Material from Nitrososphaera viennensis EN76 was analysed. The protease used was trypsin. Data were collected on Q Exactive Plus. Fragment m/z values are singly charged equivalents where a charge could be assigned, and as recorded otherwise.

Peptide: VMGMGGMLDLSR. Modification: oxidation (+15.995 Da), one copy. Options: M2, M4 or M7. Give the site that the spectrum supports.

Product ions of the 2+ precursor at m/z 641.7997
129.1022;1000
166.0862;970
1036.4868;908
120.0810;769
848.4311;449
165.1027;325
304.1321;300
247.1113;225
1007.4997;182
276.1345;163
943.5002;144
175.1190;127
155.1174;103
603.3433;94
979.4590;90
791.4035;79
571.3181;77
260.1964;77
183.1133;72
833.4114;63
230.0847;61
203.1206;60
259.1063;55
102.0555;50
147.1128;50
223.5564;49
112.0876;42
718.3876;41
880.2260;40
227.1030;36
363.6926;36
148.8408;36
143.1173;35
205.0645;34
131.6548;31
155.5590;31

The modified residue is M2: VM(ox)GMGGMLDLSR. b2 at 247.1113, b3 at 304.1321 and y10 at 1036.4868 will fit M2 but will not fit M4. Supporting ion data: b3 at 304.1321, y8 at 848.4311 and y10 at 1036.4868. Fit: M2, not M7.

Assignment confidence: 0.99
Peaks accounted for: 112.0876 -> imm R-NH3; 175.1190 -> y1; 183.1133 -> b2-CH4SO; 247.1113 -> b2; 276.1345 -> a3; 304.1321 -> b3; 603.3433 -> y5; 791.4035 -> y7; 848.4311 -> y8; 979.4590 -> y9; 1036.4868 -> y10